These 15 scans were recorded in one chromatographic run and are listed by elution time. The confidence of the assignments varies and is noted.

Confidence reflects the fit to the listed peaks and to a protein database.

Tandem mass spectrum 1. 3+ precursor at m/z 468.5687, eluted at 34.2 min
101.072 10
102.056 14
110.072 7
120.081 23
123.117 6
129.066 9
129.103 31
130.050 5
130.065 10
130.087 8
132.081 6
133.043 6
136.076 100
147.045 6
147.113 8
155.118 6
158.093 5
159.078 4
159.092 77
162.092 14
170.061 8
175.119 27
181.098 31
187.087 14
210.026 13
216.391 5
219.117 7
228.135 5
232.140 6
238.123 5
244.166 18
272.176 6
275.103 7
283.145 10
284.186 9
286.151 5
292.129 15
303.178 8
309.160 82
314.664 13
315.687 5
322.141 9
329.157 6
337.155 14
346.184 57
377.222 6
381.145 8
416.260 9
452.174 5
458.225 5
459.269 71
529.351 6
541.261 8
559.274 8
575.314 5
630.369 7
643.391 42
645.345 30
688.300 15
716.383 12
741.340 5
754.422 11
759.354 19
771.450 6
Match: KEAETEAWINGR
How sure: near certain, 99%
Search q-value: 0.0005
Source protein: Phosphoadenylyl-sulfate reductase (Thioredoxin) (Esi_0274_0029, D7FUM6)
Identified fragments: W immonium at 159.092 | y4 at 459.269 | y3 at 346.184 | y5 at 645.345 | y1 at 175.119 | b7 at 759.354 | E immonium at 102.056 | y5-NH3²⁺ at 314.664 | y6 at 716.383 | b5-H2O at 541.261 | b5 at 559.274 | y2 at 232.140 | y3-NH3 at 329.157 | b4 at 458.225 | y1-NH3 at 158.093 | b7-H2O at 741.340

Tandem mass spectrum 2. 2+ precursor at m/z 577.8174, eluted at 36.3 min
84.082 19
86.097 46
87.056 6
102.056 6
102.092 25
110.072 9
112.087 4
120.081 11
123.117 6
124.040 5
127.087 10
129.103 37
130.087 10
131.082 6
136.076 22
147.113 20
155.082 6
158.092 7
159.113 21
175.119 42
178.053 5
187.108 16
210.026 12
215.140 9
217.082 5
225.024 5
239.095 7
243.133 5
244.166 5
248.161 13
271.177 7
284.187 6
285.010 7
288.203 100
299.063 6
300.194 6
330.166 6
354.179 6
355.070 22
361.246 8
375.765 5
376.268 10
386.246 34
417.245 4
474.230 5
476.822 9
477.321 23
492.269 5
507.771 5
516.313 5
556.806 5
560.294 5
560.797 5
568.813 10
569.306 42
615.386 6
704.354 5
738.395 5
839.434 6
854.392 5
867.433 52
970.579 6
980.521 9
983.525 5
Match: GPNDRVVELR
How sure: near certain, 99%
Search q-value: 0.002
Source protein: PDZ domain-containing protein (Esi_0082_0088, D8LTE7)
Identified fragments: y2 at 288.203 | b8 at 867.433 | L/I immonium at 86.097 | y1 at 175.119 | precursor-NH3²⁺ at 569.306 | y6²⁺ at 386.246 | a2 at 127.087 | precursor-H2O²⁺ at 568.813 | internal EL-CO at 215.140 | b9 at 980.521 | y2-NH3 at 271.177 | y1-NH3 at 158.092 | N immonium at 87.056 | E immonium at 102.056 | y5 at 615.386 | a8 at 839.434 | b2 at 155.082 | y8-NH3²⁺ at 492.269 | y4 at 516.313 | internal EL at 243.133 | b7 at 738.395 | y8-NH3 at 983.525 | y3 at 417.245 | R-NH3 immonium at 112.087

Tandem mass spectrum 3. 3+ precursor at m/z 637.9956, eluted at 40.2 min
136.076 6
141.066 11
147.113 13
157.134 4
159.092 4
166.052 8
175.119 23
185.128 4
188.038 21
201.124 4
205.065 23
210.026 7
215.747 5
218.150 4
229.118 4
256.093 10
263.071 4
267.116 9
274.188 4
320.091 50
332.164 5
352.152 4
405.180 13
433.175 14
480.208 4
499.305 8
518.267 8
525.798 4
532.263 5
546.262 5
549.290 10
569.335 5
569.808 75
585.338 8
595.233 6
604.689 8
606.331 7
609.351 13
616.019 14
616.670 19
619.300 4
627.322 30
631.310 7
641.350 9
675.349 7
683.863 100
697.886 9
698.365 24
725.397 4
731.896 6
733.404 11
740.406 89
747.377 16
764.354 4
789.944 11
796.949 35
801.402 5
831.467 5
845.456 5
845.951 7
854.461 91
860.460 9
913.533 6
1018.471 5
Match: GM(+15.99)DLILDGQRVPTSHTR
How sure: near certain, 99%
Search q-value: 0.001
Source protein: Glyceraldehyde-3-phosphate dehydrogenase (GAP, D7FSU9)
Identified fragments: y12²⁺ at 683.863 | y15²⁺ at 854.461 | y13²⁺ at 740.406 | y10²⁺ at 569.808 | b3 at 320.091 | y14²⁺ at 796.949 | y11²⁺ at 627.322 | y6 at 698.365 | b2 at 205.065 | y1 at 175.119 | b4 at 433.175 | a4 at 405.180 | b2-CH4SO at 141.066 | b3-CH4SO at 256.093 | a5 at 518.267 | y15-NH3²⁺ at 845.951 | y12-NH3²⁺ at 675.349 | y13-NH3²⁺ at 731.896 | y15-H2O²⁺ at 845.456 | b5 at 546.262 | internal DL at 229.118 | internal DL-CO at 201.124 | internal M(+15.99)D at 263.071

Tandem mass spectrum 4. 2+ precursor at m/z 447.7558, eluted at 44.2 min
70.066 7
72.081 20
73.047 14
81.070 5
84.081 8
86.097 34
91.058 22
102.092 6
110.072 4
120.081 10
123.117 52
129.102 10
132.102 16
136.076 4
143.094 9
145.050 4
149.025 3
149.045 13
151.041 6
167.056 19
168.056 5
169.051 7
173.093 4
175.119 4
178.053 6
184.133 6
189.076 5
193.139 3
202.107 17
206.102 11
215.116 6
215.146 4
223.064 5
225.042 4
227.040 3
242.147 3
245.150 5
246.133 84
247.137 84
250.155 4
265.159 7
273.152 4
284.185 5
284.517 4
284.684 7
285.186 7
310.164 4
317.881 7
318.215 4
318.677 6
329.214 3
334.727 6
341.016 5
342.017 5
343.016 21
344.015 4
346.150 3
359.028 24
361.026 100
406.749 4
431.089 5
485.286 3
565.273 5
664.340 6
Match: GQIHEVVL
How sure: long shot, 30%
Identified fragments: L/I immonium at 86.097 | V immonium at 72.081 | y1 at 132.102 | b6 at 664.340 | b5 at 565.273 | H immonium at 110.072

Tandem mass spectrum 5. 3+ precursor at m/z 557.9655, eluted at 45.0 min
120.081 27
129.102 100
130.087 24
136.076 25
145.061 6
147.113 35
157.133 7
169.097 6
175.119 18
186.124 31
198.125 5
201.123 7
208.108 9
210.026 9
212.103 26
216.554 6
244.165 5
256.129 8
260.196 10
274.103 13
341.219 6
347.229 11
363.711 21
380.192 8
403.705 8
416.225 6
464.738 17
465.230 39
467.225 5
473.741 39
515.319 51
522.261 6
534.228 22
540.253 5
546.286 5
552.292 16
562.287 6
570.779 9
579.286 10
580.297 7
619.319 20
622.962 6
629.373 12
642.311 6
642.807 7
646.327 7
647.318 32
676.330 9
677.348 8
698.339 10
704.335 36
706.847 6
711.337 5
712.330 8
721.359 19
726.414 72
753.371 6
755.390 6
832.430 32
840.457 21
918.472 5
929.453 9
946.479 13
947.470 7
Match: (+27.99)-RDFSIGKNPNPASIK
How sure: likely, 70%
Identified fragments: y1-H2O at 129.102 | y7 at 726.414 | y5 at 515.319 | b8-NH3²⁺ at 465.230 | b8²⁺ at 473.741 | b6 at 704.335 | y1 at 147.113 | b7 at 832.430 | b5 at 647.318 | internal GK at 186.124 | F immonium at 120.081 | internal NP at 212.103 | y1-NH3 at 130.087 | b4 at 534.228 | y7²⁺ at 363.711 | y8 at 840.457 | a5 at 619.319 | b8-H2O²⁺ at 464.738 | precursor-NH3³⁺ at 552.292 | b8 at 946.479 | y3 at 347.229 | b10²⁺ at 579.286 | y2 at 260.196 | b13-NH3²⁺ at 698.339 | b10-NH3²⁺ at 570.779 | b8-NH3 at 929.453 | internal PAS at 256.129 | internal PNPA at 380.192 | y4-NH3²⁺ at 201.123 | b13²⁺ at 706.847 | internal PA at 169.097 | b9²⁺ at 522.261 | internal PNPAS at 467.225

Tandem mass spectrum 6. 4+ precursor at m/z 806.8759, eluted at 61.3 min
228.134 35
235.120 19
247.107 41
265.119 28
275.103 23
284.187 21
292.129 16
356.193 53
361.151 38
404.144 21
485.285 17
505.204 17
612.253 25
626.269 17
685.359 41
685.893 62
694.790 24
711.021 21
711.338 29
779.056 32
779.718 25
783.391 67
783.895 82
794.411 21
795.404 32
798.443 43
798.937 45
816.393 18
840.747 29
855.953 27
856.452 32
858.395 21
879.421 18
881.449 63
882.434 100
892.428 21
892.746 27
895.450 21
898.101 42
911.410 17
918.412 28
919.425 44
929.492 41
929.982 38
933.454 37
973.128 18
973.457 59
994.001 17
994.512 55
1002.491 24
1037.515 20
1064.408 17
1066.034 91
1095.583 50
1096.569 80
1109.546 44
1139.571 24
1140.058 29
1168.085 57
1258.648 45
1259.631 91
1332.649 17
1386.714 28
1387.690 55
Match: SGYN(-17.03)GAGDGQGFGSEFDYKNRTPLGTVYQR
How sure: long shot, 30%
Identified fragments: y18²⁺ at 1066.034 | y27³⁺ 13C at 973.457 | y20²⁺ at 1168.085 | y13²⁺ at 798.443 | y24³⁺ at 898.101 | y15²⁺ at 929.492 | y20³⁺ at 779.056 | y14²⁺ 13C at 856.452 | y22³⁺ at 840.747 | y14²⁺ at 855.953 | y19²⁺ at 1139.571 | y18³⁺ at 711.021 | y17²⁺ at 1037.515 | y27³⁺ at 973.128 | y16²⁺ at 994.001

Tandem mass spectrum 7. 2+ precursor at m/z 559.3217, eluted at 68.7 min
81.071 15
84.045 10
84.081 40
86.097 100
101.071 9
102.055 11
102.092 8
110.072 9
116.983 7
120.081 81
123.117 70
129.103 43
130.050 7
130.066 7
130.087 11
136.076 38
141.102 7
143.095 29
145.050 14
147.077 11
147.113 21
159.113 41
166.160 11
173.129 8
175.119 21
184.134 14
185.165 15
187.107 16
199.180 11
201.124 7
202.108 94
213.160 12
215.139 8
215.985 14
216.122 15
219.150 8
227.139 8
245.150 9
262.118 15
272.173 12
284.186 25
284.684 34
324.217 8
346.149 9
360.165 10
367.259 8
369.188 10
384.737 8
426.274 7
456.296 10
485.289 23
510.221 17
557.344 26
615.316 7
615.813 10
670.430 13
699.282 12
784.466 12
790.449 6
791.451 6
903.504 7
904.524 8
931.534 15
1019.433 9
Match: SVFNLTALPR
How sure: very likely, 95%
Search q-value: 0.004
Source protein: Mercuric reductase A (Esi_0098_0083, D7G9I3)
Identified fragments: L/I immonium at 86.097 | F immonium at 120.081 | a2 at 159.113 | y5 at 557.344 | y1 at 175.119 | b2 at 187.107 | y8 at 931.534 | y6 at 670.430 | y2 at 272.173 | y7 at 784.466 | y4 at 456.296

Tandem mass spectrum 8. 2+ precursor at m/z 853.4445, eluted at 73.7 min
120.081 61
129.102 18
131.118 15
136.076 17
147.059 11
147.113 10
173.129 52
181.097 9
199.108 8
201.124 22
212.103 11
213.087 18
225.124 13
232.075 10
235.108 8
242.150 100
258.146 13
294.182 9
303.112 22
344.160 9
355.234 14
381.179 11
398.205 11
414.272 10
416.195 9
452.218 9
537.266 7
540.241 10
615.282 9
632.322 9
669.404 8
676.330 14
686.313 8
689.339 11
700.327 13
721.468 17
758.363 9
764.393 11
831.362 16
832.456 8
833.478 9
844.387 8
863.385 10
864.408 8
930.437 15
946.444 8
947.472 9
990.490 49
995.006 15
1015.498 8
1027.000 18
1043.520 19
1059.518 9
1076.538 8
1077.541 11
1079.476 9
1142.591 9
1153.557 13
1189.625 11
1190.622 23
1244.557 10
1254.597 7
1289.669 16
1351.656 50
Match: LQLPTYPEGFGNEIK
How sure: near certain, 99%
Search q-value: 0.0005
Source protein: Translation initiation factor 5A C-terminal domain-containing protein (Esi_0000_0612, D8LBS0)
Identified fragments: b2 at 242.150 | F immonium at 120.081 | y12 at 1351.656 | y9 at 990.490 | y1-H2O at 129.102 | Y immonium at 136.076 | y12²⁺ at 676.330 | b3 at 355.234 | b2-NH3 at 225.124 | y10 at 1153.557 | y7 at 764.393 | y1 at 147.113 | y11 at 1254.597

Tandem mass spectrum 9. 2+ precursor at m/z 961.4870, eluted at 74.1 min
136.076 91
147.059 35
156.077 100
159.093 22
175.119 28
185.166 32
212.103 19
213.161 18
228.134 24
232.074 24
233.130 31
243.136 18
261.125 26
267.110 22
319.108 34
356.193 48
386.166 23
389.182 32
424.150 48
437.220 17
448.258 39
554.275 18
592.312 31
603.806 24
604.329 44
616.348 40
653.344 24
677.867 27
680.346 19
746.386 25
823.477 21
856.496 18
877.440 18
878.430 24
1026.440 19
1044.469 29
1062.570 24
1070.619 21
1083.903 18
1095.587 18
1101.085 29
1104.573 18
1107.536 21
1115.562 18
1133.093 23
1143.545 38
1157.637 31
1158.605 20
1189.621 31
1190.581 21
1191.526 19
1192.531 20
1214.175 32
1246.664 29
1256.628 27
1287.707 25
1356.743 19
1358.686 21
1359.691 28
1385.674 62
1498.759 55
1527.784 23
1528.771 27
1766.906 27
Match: unknown

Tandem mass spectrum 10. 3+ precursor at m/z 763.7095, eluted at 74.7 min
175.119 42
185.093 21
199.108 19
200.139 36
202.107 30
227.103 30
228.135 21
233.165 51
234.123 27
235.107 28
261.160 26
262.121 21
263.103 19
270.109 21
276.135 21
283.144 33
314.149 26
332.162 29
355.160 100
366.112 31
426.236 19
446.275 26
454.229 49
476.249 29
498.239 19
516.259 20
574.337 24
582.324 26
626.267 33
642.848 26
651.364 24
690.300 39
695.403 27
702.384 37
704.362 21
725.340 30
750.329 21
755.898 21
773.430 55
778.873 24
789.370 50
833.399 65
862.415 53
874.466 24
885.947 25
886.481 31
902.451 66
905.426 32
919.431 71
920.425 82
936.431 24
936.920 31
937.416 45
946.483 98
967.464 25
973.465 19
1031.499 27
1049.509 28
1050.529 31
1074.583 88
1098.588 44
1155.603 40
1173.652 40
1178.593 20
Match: NFSESGGDLGGLGPDLAQQSLAR
How sure: very likely, 90%
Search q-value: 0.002
Source protein: Soluble NSF Attachment Protein (SNAP) Receptor (SNARE) (SNR17, D8LHK7)
Identified fragments: y7 at 773.430 | y10 at 1098.588 | y1 at 175.119 | y11 at 1155.603 | y6 at 702.384 | a2 at 234.123 | y4 at 446.275 | y5 at 574.337 | b2 at 262.121

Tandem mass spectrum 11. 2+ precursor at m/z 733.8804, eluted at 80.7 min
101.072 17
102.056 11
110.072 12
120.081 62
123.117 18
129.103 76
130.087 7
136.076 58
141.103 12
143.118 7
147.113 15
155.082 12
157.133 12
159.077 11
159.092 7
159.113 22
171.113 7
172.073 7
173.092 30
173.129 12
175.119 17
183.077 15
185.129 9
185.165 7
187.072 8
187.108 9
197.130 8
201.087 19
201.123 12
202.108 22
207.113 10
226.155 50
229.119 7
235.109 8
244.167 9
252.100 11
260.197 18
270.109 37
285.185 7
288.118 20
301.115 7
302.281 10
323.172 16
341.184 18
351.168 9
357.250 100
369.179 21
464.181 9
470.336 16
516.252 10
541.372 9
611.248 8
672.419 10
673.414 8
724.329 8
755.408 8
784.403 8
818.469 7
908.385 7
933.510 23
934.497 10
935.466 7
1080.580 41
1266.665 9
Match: EASVFDNYALPKL
How sure: near certain, 99%
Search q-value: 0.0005
Source protein: 40S ribosomal protein S26 (Esi_0072_0068, D8LSF3)
Identified fragments: y3 at 357.250 | F immonium at 120.081 | Y immonium at 136.076 | internal PK at 226.155 | y9 at 1080.580 | b3-H2O at 270.109 | a2 at 173.092 | y8 at 933.510 | internal SV-CO at 159.113 | b4-H2O at 369.179 | b3 at 288.118 | b2 at 201.087 | y2 at 260.197 | y4 at 470.336 | b2-H2O at 183.077 | internal AL-CO at 157.133 | a1 at 102.056 | internal AS at 159.077 | internal YA-CO at 207.113 | b5-H2O at 516.252 | internal AL at 185.129 | internal DNYA at 464.181 | y11 at 1266.665 | internal SV at 187.108 | y5 at 541.372 | internal YA at 235.109 | b8-H2O at 908.385 | y7 at 818.469

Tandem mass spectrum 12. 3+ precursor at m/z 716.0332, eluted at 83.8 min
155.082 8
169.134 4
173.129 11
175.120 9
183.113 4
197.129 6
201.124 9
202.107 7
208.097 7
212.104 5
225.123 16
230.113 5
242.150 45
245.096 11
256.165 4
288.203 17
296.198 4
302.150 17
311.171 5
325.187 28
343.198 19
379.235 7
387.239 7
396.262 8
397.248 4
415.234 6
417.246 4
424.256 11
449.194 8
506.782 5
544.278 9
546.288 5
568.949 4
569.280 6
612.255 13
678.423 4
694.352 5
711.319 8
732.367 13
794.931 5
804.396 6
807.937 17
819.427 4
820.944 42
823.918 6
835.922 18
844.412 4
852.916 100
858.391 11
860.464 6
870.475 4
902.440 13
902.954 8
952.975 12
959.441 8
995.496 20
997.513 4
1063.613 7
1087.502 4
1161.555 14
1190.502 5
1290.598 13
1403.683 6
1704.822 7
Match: EVPVVTPLAPM(+15.99)PGFTSFSPR with an M+1 precursor
How sure: long shot, 35%
Identified fragments: y9 at 995.496 | a2 at 201.124 | y1 at 175.120 | y6 at 694.352

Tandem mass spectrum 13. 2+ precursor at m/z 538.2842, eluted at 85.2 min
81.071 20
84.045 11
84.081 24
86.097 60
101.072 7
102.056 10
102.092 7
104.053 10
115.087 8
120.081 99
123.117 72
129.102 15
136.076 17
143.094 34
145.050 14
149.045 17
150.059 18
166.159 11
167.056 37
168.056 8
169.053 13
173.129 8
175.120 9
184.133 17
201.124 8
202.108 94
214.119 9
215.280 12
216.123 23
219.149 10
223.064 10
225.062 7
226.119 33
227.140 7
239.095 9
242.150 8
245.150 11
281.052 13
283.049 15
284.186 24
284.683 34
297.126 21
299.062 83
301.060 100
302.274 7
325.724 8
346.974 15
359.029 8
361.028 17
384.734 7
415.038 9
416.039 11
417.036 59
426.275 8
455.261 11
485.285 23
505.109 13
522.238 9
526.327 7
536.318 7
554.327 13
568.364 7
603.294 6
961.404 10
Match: QLVNVPQFM
How sure: likely, 70%
Identified fragments: F immonium at 120.081 | L/I immonium at 86.097 | y2 at 297.126 | y1 at 150.059 | b5 at 554.327 | Q-NH3 immonium at 84.045 | b4 at 455.261 | M immonium at 104.053 | y4 at 522.238 | b2 at 242.150 | b5-H2O at 536.318 | a1 at 101.072

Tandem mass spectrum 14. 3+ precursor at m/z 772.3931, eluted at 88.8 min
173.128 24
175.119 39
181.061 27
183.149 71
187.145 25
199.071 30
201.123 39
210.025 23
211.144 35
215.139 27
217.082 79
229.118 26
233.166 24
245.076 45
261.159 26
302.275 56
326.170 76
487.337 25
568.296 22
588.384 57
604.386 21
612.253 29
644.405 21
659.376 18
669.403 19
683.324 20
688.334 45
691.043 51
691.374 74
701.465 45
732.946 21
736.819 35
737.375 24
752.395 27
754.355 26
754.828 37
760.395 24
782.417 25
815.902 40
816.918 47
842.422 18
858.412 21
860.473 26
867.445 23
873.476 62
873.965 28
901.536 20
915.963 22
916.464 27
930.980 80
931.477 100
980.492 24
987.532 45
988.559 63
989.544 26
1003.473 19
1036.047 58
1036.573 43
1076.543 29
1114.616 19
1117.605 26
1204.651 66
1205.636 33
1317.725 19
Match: DEPLDLEDALSESEALTAIRK
How sure: near certain, 99%
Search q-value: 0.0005
Source protein: Glycine cleavage system P protein (Esi_0221_0023, D7FRW0)
Identified fragments: y17²⁺ 13C at 931.477 | y17²⁺ at 930.980 | a2 at 217.082 | internal PLD at 326.170 | y11 at 1204.651 | y9 at 988.559 | y16²⁺ at 873.476 | y19²⁺ at 1036.047 | y5 at 588.384 | y15²⁺ at 816.918 | b2 at 245.076 | y18²⁺ at 987.532 | y6 at 701.465 | y14²⁺ at 752.395 | y10 at 1117.605 | y4 at 487.337 | internal PLDLE at 568.296 | y8 at 901.536 | b6 at 683.324 | y12 at 1317.725 | y12²⁺ at 659.376

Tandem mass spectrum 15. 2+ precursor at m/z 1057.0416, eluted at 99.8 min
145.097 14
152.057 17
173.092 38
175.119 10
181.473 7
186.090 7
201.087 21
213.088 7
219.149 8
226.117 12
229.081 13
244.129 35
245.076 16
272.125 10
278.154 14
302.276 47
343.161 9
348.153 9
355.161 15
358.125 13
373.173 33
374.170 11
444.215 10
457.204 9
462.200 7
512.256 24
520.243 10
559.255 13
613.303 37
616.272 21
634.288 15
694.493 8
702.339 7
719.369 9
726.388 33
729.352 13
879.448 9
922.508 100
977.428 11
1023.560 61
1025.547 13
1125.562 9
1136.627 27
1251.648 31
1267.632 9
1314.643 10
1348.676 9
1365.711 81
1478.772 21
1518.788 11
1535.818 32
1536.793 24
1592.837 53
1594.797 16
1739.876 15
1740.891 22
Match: TAAEFGGINDITPVLTSFMK with an M+1 precursor
How sure: near certain, 99%
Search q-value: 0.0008
Source protein: Uncharacterized protein (Esi_0133_0038, D7FJD9)
Identified fragments: y8 at 922.508 | y12 at 1365.711 | y9 at 1023.560 | y15 at 1592.837 | b2 at 173.092 | y5 at 613.303 | b3 at 244.129 | b4 at 373.173 | y6 at 726.388 | y14 at 1535.818 | y4 at 512.256 | internal AE at 201.087 | b7-H2O at 616.272 | b4-H2O at 355.161 | b7 at 634.288 | a2 at 145.097 | y2 at 278.154 | b8-H2O at 729.352 | b6-H2O at 559.255 | b3-H2O at 226.117 | y14-NH3 at 1518.788 | b5 at 520.243 | internal AAE at 272.125 | y12-NH3 at 1348.676 | internal IND at 343.161

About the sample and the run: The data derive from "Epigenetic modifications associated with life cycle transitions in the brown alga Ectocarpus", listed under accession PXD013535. The sample is from Ectocarpus siliculosus. Experimental condition: strain: Ec32; material: histones from isolated nuclei; extract: acid-extracted histones, SDS-PAGE gel band, protease digest. The digestion used trypsin. Data were collected with HCD fragmentation on Q Exactive HF-X.